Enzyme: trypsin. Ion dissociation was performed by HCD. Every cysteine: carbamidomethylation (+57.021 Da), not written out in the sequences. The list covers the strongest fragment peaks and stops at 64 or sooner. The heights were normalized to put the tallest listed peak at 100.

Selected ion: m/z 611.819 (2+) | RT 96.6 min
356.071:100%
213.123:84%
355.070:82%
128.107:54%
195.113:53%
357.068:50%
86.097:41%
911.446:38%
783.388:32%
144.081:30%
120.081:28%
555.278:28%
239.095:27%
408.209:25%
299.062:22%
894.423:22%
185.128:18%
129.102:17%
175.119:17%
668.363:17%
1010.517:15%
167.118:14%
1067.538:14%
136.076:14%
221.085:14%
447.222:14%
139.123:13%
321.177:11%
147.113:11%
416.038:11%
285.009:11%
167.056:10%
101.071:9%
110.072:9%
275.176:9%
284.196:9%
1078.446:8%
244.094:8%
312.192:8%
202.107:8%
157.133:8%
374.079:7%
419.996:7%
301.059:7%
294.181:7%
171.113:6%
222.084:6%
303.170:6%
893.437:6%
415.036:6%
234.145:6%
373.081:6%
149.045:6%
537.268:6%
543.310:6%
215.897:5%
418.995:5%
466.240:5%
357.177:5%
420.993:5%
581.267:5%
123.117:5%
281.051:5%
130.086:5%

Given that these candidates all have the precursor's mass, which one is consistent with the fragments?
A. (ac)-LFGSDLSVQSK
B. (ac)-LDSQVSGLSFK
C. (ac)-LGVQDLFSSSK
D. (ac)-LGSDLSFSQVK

Candidate C. The b and y ion matches total 5 for A, 3 for B, 12 for C and 4 for D.

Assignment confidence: 0.85
Ion assignments: y(1) (147.11); y(2) (234.15); y(3) (321.18); y(4) (408.21); y(7) (783.39); y(8) (911.45); y(9) (1010.52); y(10) (1067.54); b(2) (213.12); b(3) (312.19); b(5) (555.28); b(6) (668.36); y(1)-H2O (129.10); y(1)-NH3 (130.09); y(3)-H2O (303.17); y(8)-H2O (893.44); y(8)-NH3 (894.42); y(8)-H2O^2 (447.22); b(2)-H2O (195.11); b(3)-H2O (294.18); b(5)-H2O (537.27); a(1) (128.11); a(2) (185.13); a(3) (284.20); QD internal (244.09); QDL internal (357.18); immonium L/I (86.10); immonium Q (101.07); immonium F (120.08)